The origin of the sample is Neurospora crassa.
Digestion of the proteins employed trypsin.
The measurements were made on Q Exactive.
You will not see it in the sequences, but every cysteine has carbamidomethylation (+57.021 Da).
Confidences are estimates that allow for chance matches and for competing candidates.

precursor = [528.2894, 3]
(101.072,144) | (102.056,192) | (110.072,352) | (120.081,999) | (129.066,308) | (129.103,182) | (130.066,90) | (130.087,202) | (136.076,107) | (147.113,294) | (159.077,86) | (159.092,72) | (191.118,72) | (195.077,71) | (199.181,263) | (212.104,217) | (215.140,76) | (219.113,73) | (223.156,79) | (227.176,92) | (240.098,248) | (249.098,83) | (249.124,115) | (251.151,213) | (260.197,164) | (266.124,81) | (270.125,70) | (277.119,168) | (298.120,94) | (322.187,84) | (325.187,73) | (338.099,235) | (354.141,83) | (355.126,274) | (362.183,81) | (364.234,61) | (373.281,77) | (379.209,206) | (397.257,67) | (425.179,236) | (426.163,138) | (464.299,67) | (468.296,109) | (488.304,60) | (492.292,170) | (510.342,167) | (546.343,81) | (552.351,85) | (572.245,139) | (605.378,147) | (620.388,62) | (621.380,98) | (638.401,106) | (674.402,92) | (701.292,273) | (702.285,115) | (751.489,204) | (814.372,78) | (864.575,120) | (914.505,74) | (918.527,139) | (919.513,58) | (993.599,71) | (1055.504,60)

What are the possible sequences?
{"QQDAFELLQHLIK": 0.99}

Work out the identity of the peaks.
y1	147.113
y2	260.197
y3	373.281
y4	510.342
y5	638.401
y6	751.489
y7	864.575
y8	993.599
y1-H2O	129.103
y1-NH3	130.087
y5-NH3	621.380
y8-H2O++	488.304
b2-NH3	240.098
b3-H2O	354.141
b3-NH3	355.126
b4-H2O	425.179
b4-NH3	426.163
b5-H2O	572.245
b6-H2O	701.292
b6-NH3	702.285
b7-H2O	814.372
b9-H2O	1055.504
a1	101.072
int(AF-CO)	191.118
int(LL-CO)	199.181
int(AF)	219.113
int(HL-CO)	223.156
int(LL)	227.176
int(FE-CO)	249.124
int(HL)	251.151
int(QH)	266.124
int(FE)	277.119
int(HLI)	364.234
int(LQH)	379.209
int(LLQH)	492.292
imm. E	102.056
imm. H	110.072
imm. F	120.081

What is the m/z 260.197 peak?
The peak at m/z 260.197 is the ion y2, which here means the last 2 residues (IK), charge 1+.

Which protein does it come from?
Ubiquitin carboxyl-terminal hydrolase (NCU05777, Q7S5R6), residues 407 to 419.